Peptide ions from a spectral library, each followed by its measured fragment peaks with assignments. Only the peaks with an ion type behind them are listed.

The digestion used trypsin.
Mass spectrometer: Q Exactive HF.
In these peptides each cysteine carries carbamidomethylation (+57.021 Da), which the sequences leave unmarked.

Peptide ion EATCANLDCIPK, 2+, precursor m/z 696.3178
```text
129.10   170 [y1-18]
133.04   253 [imm C(cam)]
147.11   171 [y1]
173.09   280 [a2]
183.08   128 [b2-18]
201.09   281 [b2]
226.16   149 [y2-18]
244.17   999 [y2]
284.12   145 [b3-18]
517.28   120 [y4]
632.31   187 [y5]
745.39   137 [y6]
859.44   284 [y7]
930.48   298 [y8]
1090.51   116 [y9]
```
Chance of being right: 99%

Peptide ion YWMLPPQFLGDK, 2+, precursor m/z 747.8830
```text
104.05   80 [imm M]
120.08   116 [imm F]
129.10   96 [y1-18]
136.08   389 [imm Y]
147.11   52 [y1]
159.09   113 [imm W]
211.14   51 [internal-LP]
226.12   59 [internal-PQ]
318.13   57 [internal-WM]
322.16   398 [a2]
350.15   999 [b2]
451.24   62 [y8^2]
470.24   67 [internal-PPQF]
481.19   150 [b3]
579.31   64 [y5]
583.33   85 [internal-PPQFL]
804.43   141 [y7]
883.47   48 [y8-18]
901.48   847 [y8]
1014.57   81 [y9]
1145.60   71 [y10]
```
Chance of being right: 99%